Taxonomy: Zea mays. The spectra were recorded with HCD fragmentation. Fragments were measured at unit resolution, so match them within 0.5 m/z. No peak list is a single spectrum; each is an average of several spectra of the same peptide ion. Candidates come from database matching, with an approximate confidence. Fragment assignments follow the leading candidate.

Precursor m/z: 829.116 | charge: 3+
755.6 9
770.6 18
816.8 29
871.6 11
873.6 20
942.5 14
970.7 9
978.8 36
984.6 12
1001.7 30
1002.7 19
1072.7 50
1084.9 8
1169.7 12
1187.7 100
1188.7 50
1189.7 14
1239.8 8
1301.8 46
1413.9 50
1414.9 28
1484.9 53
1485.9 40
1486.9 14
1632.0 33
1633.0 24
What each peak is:
* 816.8 = y15^2
* 978.8 = y18^2
* 984.6 = b9-NH3 or y9-NH3
* 1001.7 = y9 or b9
* 1072.7 = y10 or b10
* 1084.9 = y20^2
* 1169.7 = y11-H2O
* 1187.7 = y11
* 1188.7 = y11 M+1
* 1413.9 = y13 or b13
* 1484.9 = y14 or b14
* 1632.0 = y15
* 1633.0 = y15 M+1
Leading candidate: STELVNPLFALLDAEFAHSLAVK
Assignment confidence: 90%
Modifications: none | Monoisotopic mass: 2484.3264 Da